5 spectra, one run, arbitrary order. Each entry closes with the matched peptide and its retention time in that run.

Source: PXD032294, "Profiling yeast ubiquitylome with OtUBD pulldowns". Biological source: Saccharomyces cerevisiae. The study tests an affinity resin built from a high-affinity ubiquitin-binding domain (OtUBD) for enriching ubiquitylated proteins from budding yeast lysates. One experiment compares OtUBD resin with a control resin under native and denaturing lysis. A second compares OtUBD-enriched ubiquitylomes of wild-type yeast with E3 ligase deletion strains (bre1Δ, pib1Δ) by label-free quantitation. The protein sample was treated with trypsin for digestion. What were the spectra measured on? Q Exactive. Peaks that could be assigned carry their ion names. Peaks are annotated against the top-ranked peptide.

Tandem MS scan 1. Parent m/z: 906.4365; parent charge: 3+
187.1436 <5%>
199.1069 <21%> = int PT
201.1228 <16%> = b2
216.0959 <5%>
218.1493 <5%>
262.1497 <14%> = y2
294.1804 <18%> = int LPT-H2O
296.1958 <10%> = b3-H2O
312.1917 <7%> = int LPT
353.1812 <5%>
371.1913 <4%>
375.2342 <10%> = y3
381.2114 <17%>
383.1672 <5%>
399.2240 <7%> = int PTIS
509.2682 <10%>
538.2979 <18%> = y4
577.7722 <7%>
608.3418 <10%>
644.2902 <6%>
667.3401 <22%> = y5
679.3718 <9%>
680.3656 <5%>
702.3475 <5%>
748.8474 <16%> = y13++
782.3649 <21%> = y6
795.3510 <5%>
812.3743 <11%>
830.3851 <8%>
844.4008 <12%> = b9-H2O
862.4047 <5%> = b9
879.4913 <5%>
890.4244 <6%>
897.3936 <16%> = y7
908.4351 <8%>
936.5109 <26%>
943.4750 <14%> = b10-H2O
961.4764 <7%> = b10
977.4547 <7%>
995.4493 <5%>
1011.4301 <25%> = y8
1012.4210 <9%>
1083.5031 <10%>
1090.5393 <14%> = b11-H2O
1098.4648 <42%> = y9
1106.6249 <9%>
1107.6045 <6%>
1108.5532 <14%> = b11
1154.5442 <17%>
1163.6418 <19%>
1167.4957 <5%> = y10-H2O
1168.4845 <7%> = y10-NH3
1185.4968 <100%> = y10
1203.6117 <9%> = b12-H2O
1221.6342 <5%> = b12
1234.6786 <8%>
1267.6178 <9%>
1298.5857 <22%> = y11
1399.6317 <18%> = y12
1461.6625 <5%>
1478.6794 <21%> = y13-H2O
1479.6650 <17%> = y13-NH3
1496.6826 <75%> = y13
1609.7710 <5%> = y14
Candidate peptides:
1) ISISTSGESVFLPTISSNDDEYLSR, 0.90
Retention time: 147.8 min

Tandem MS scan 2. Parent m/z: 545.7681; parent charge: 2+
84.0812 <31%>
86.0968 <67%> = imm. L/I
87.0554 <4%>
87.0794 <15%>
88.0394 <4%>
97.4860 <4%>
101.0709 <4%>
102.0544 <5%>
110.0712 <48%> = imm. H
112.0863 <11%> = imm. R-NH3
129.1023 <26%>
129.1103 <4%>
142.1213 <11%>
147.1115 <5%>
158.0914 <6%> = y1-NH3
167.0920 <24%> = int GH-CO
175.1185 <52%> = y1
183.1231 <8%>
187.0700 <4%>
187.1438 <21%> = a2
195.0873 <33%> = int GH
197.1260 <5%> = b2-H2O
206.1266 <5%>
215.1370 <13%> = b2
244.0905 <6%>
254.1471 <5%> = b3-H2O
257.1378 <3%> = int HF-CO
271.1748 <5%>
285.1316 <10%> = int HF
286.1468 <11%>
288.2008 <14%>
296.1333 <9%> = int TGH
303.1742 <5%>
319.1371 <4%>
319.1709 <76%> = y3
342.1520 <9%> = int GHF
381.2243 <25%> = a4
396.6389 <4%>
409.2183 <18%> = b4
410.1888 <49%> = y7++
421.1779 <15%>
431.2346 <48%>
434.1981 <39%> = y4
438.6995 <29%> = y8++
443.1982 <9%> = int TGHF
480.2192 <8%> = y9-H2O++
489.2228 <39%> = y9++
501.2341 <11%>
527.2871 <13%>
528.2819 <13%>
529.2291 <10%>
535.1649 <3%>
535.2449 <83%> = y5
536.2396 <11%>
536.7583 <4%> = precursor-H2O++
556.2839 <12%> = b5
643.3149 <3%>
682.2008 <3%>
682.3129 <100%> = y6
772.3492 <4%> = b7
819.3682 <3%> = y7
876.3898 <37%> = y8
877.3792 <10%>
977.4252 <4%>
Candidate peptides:
1) LTGHFTN[Deamidated]GSR, 0.99
Retention time: 34.0 min

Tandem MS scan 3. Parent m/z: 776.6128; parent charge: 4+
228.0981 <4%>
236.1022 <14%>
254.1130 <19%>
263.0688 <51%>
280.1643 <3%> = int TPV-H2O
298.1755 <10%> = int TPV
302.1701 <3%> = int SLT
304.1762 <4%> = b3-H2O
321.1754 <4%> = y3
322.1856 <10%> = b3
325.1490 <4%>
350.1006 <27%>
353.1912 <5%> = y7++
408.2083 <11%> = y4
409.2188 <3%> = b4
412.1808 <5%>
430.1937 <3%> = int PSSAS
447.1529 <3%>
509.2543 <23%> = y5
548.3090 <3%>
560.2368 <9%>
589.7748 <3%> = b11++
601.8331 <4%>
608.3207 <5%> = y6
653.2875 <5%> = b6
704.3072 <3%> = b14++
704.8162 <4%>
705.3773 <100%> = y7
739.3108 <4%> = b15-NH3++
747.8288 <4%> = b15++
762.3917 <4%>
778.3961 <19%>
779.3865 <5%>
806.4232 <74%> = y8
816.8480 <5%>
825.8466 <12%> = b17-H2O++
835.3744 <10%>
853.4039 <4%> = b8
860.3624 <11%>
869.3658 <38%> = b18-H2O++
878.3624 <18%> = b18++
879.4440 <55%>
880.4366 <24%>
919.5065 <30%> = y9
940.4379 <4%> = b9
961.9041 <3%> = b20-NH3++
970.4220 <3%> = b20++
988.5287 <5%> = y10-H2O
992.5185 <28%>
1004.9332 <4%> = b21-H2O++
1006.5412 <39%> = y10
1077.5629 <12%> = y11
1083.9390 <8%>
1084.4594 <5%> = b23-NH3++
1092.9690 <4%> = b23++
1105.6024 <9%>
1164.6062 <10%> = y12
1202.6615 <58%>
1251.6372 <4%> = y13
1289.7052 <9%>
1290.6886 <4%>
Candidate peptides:
1) HALSEDSISHTGN[Deamidated]GSSSSPSSASLTPVTSSSK, 0.95
Retention time: 68.5 min

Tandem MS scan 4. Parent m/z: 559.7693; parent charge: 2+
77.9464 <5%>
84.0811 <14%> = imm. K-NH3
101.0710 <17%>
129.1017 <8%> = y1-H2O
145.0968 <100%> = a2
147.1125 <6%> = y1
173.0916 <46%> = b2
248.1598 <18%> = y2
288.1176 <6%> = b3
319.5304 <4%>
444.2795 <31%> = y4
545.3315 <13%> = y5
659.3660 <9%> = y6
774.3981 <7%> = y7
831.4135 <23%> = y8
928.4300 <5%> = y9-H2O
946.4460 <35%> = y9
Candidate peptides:
1) TADGN[Deamidated]NTPVTK, 0.85
2) TADGNN[Deamidated]TPVTK, 0.15
Retention time: 25.1 min

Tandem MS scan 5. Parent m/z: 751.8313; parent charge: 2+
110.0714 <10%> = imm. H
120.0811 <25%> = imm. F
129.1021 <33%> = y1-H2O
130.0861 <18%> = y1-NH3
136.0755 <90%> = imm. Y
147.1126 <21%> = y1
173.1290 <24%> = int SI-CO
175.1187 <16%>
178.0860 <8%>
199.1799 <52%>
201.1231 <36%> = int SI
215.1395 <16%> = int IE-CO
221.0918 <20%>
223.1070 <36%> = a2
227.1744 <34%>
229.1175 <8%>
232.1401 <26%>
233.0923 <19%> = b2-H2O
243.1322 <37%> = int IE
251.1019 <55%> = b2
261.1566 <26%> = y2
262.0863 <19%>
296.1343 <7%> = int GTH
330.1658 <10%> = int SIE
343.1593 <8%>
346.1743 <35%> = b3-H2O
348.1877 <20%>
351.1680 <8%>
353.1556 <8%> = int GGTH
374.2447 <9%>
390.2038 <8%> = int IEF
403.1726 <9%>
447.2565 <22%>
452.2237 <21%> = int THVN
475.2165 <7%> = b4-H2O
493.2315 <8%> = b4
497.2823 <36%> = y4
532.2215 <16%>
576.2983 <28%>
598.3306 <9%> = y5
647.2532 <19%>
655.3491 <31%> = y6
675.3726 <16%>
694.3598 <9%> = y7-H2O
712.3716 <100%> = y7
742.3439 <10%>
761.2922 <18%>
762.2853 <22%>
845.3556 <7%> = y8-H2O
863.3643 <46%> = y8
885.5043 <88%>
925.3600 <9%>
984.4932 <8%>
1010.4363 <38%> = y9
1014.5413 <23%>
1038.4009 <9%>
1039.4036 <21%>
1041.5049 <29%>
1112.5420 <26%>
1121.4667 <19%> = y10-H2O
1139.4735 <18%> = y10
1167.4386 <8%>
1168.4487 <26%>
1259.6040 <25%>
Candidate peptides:
1) YSIEFC[Trioxidation]GGTHVNK, 0.90
Retention time: 81.7 min